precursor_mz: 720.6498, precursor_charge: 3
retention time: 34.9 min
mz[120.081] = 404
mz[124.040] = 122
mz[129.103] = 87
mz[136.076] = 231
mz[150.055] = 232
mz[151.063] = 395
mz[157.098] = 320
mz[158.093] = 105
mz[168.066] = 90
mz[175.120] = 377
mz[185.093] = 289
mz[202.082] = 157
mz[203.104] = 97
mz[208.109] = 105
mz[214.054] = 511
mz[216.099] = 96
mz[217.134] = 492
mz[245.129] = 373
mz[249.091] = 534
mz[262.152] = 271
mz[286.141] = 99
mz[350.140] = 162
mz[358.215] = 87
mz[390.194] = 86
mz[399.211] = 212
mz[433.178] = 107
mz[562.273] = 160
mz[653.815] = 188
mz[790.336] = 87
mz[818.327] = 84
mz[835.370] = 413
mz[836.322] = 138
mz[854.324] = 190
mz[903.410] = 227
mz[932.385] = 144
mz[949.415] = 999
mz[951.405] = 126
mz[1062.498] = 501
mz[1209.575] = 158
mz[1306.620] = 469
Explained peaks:
y1 +R	175.12
y2 +S	262.15
y3 +H	399.21
y4 +Y	562.27
y7 +S[+27.9949]GT	835.37
y8 +N	949.42
y9 +L	1062.50
y10 +F	1209.58
y11 +P	1306.62
y11 2+	653.82
b2 +TM[+15.9949]	249.09
b3 +T	350.14
b8	854.32
y1-NH3	158.09
y8-NH3	932.39
b2-CH4SO	185.09
b3-CH4SO	286.14
b4-H2O	433.18
int. NS	202.08
int. TT	203.10
int. TN	216.10
int. PF-CO	217.13
int. PF	245.13
int. PFL	358.22
imm(F)	120.08
imm(Y)	136.08
Match: TM[+15.9949]TTNSSDPFLNS[+27.9949]GTYHSR, about even; alternatively TM[+15.9949]TTNSSDPFLNSGT[+27.9949]YHSR, less likely
Precursor neutral mass: 2158.928 Da

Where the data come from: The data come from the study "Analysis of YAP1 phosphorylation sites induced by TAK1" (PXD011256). The specimen is from Homo sapiens. Experimental condition: strain: HEK293T; material: cells; genotype: Flag-YAP with HA-TAK1 kinase-dead overexpression; extract: anti-Flag immunoprecipitate (YAP). Digestion was done with trypsin. Acquisition details: instrument LTQ Orbitrap Elite, fragmentation HCD.